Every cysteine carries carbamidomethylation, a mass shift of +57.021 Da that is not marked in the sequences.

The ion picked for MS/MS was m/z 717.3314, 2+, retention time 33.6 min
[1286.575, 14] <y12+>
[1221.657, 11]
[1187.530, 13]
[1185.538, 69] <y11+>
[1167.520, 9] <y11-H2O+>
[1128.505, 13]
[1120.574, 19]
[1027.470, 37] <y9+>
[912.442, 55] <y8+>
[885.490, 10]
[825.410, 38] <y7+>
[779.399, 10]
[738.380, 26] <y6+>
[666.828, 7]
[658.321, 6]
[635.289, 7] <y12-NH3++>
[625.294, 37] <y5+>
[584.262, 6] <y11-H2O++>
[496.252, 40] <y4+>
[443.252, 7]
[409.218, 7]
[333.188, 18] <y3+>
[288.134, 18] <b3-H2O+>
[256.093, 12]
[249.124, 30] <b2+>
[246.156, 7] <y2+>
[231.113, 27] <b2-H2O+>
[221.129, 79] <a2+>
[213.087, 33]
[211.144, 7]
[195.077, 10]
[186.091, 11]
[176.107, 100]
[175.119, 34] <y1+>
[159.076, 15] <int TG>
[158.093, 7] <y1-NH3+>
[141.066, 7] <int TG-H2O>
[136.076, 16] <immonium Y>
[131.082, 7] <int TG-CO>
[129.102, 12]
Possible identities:
1. FTGTDSSIEYSAR [99%]
Mods: none
Chemical formula: C61H92N16O24
Monoisotopic mass: 1432.6470 Da
Precursor error: +0.8 ppm
Matched intensity: 68%
Cleavages seen: 11 of 12
Protein match: Sorting nexin-16 (Snx16, Q8C080)
Residues: 77-89
Taxon: Mus musculus

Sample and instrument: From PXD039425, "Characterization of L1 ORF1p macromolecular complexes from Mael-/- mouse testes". Sample: Mus musculus. Conditions of this sample: strain: C57BL/6; material: testis extract; genotype: Mael knockout; time: 3 months of age; treatment: anti-ORF1p immunoprecipitation; extract: 300 mM KCl wash; rnase treatment: none. The proteins had been digested by trypsin. The instrument was Q Exactive, and the fragmentation method was HCD.